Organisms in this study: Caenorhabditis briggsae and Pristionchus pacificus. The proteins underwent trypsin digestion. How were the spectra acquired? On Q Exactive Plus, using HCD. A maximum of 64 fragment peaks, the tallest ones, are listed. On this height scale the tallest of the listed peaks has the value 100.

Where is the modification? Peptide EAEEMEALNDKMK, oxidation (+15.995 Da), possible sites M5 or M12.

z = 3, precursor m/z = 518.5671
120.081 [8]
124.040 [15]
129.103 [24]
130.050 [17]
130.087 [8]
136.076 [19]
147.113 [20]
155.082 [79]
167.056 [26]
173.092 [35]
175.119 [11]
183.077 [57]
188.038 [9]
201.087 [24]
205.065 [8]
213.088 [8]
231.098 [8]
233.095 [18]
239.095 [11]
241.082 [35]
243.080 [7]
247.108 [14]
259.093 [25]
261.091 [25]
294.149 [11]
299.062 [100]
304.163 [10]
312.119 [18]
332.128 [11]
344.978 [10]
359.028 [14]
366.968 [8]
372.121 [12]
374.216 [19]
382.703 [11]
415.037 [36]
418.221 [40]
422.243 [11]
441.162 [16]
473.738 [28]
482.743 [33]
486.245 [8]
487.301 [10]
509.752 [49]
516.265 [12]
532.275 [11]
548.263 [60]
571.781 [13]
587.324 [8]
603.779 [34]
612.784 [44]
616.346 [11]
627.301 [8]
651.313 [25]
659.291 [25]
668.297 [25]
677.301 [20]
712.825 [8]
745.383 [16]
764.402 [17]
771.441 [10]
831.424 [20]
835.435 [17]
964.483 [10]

Ion(s) y7++ at 418.221, y8++ at 482.743 and y5 at 651.313: match for M12, no match for M5. The modification is placed on M12, which gives EAEEMEALNDKM[Oxidation]K.

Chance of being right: 99%
Peak labels: 129.10: y1-H2O, 130.09: y1-NH3, 147.11: y1, 173.09: a2, 183.08: b2-H2O, 201.09: b2, 231.10: internal EE-CO, 233.10: internal EM-CO, 241.08: internal EE-H2O, 243.08: internal EM-H2O, 259.09: internal EE, 261.09: internal EM, 294.15: y2, 312.12: b3-H2O, 332.13: internal MEA, 382.70: y6++, 418.22: y7++, 422.24: y3, 441.16: b4-H2O, 473.74: y8-H2O++, 482.74: y8++, 516.27: y9-CH4SO++, 548.26: y9++, 603.78: y10-H2O++, 612.78: y10++, 651.31: y5, 668.30: y11-H2O++, 677.30: y11++, 712.83: y12++, 764.40: y6, 771.44: y7-CH4SO, 835.44: y7, 964.48: y8